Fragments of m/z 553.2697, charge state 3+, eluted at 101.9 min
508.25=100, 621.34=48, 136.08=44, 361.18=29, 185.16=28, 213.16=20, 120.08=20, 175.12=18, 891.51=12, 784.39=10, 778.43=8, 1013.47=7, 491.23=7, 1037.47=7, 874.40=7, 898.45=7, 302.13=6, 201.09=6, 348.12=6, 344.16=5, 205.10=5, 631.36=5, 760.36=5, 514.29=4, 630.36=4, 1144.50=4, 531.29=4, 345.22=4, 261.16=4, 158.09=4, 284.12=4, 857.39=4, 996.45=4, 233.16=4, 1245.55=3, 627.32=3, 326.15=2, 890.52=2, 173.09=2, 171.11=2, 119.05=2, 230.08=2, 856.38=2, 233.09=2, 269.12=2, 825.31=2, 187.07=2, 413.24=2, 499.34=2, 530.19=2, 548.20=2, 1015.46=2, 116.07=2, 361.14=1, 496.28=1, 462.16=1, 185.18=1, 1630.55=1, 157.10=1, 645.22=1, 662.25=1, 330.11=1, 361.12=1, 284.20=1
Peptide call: IVAETMDNYLFGER (prob. 0.99)
Elemental formula: C73H112N18O24S; Theoretical neutral mass: 1656.7818 Da; Error: +3.3 ppm; Explained intensity: 87%; Bonds covered: 11 of 13; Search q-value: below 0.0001; Protein's organism: Mus musculus; Neutral mass: 1656.787 Da; Order not fixed by the main ion series: I1-V2, G12-E13
Peak identities: 120.08 (F immonium); 136.08 (Y immonium); 158.09 (y1-NH3); 171.11 (internal VA); 173.09 (internal AE-CO); 175.12 (y1); 185.16 (a2); 187.07 (internal GE); 201.09 (internal AE); 205.10 (internal FG); 213.16 (b2); 230.08 (internal DN); 233.09 (internal TM); 233.16 (internal LF-CO); 261.16 (internal LF); 284.12 (internal AET-H2O); 284.20 (b3); 302.13 (internal AET); 344.16 (y3-NH3); 348.12 (internal TMD); 361.12 (internal MDN); 361.18 (y3); 413.24 (b4); 462.16 (internal TMDN); 491.23 (y4-NH3); 496.28 (b5-H2O); 508.25 (y4); 514.29 (b5); 621.34 (y5); 627.32 (b6-H2O); 760.36 (b7); 784.39 (y6); 856.38 (b8-H2O); 874.40 (b8); 898.45 (y7); 996.45 (y8-NH3); 1013.47 (y8); 1037.47 (b9); 1144.50 (y9); 1245.55 (y10)

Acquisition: Species of origin: Mus musculus. The sample: strain: 4T1; tumor type: breast cancer; extract: membrane-enriched fraction. enzyme=trypsin. Measured on Q Exactive (HCD).